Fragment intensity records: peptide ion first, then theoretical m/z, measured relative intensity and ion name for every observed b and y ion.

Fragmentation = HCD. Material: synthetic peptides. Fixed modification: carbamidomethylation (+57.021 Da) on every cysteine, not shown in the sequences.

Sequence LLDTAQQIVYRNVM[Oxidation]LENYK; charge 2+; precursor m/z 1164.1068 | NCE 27
1903.995 33 = b16
1514.833 30 = b13
1091.054 35 = b18++
1051.023 15 = y17++
993.509 86 = y16++
982.557 63 = b9
883.488 100 = b8
770.404 78 = b7
666.346 31 = y5
642.346 32 = b6
553.262 12 = y4
514.287 13 = b5
424.219 45 = y3
310.176 13 = y2

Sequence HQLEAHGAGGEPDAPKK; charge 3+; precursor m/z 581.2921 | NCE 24
1087.492 3 = b11
1026.521 20 = y11
969.500 4 = y10
898.463 26 = y9
841.441 4 = y8
802.905 49 = y16++
798.382 22 = b16++
738.876 54 = y15++
734.334 3 = b15++
716.347 13 = b6
685.808 37 = b14++
682.334 4 = y14++
655.377 36 = y6
650.289 100 = b13++
617.812 32 = y13++
582.294 16 = y12++
579.289 11 = b5
544.249 81 = b11++
513.764 19 = y11++
508.251 22 = b4
479.728 9 = b10++
451.217 12 = b9++
443.298 52 = y4
422.707 42 = b8++
387.188 23 = b7++
372.261 14 = y3
358.677 44 = b6++
266.125 19 = b2
147.113 10 = y1

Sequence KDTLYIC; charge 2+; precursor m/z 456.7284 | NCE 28
734.408 6 = b6
621.324 15 = b5
458.261 7 = b4
455.196 1 = y3
345.177 3 = b3
292.133 11 = y2
244.129 11 = b2
179.048 100 = y1

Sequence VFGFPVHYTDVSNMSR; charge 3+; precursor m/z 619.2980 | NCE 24
1209.532 2 = y10
1163.552 1 = b10
1072.473 4 = y9
909.409 3 = y8
878.909 32 = y15++
808.362 1 = y7
805.375 100 = y14++
776.864 5 = y13++
703.330 35 = y12++
693.335 2 = y6
605.269 8 = y10++
594.266 3 = y5
582.280 1 = b10++
507.234 1 = y4
451.234 1 = b4
393.191 1 = y3
304.166 4 = b3
247.144 14 = b2

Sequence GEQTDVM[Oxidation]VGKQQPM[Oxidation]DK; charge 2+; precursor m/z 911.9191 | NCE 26
1317.610 46 = b12
1292.634 8 = y11
1193.565 31 = y10
1189.552 8 = b11
1061.493 6 = b10
1046.530 29 = y9
947.461 56 = y8
890.440 9 = y7
876.377 27 = b8
838.866 23 = b15++
818.887 22 = y14++
781.353 4 = b14++
777.308 21 = b7
762.345 14 = y6
754.858 27 = y13++
704.334 5 = y12++
646.820 40 = y11++
634.286 6 = y5
630.273 20 = b6
597.286 5 = y10++
531.205 17 = b5
506.228 100 = y4
416.178 7 = b4
315.130 5 = b3
262.140 4 = y2
187.071 4 = b2
147.113 4 = y1

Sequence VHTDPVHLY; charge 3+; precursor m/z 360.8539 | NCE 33
649.330 8 = b6
550.262 10 = b5
531.293 5 = y4
453.209 30 = b4
432.224 17 = y3
393.698 4 = b7++
338.182 17 = b3
314.676 3 = y5++
295.165 6 = y2
237.135 100 = b2
182.081 28 = y1

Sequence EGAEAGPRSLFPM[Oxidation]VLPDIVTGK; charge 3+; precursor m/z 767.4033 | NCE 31
1185.655 17 = y11
1115.548 69 = b11
968.480 17 = b10
957.529 13 = y18++
941.567 16 = y9
922.011 22 = y17++
842.498 25 = y8
834.924 7 = b16++
766.923 85 = y14++
729.414 71 = y7
680.322 10 = b13++
606.804 8 = b12++
593.331 100 = y11++
517.334 7 = y5
404.250 6 = y4
305.182 15 = y3
258.108 10 = b3
187.071 10 = b2
147.113 28 = y1

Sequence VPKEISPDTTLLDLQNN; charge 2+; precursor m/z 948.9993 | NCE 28
1700.870 2 = y15
1650.895 16 = b15
1522.836 51 = b14
1409.752 51 = b13
1330.649 10 = y12
1294.725 71 = b12
1243.616 22 = y11
1181.641 52 = b11
1068.557 27 = b10
967.509 18 = b9
930.489 6 = y8
899.465 18 = y16++
882.973 25 = b16++
866.462 18 = b8
829.441 9 = y7
825.951 30 = b15++
761.922 25 = b14++
716.357 15 = y6
705.380 100 = b13++
654.382 69 = b6
647.866 14 = b12++
603.273 10 = y5
591.324 21 = b11++
567.350 55 = b5
534.782 9 = b10++
488.246 19 = y4
454.266 18 = b4
375.162 48 = y3
325.223 9 = b3
247.104 28 = y2
197.128 8 = b2
133.061 8 = y1

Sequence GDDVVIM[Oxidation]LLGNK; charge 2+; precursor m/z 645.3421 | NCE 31
1117.629 4 = y10
1002.602 8 = y9
972.507 2 = b9
903.533 90 = y8
859.423 5 = b8
804.465 98 = y7
746.339 4 = b7
691.381 41 = y6
599.304 4 = b6
544.345 17 = y5
501.804 1 = y9++
486.219 18 = b5
452.270 4 = y8++
431.261 21 = y4
402.736 4 = y7++
387.151 50 = b4
318.177 47 = y3
288.083 100 = b3
261.156 9 = y2
173.056 16 = b2
147.113 8 = y1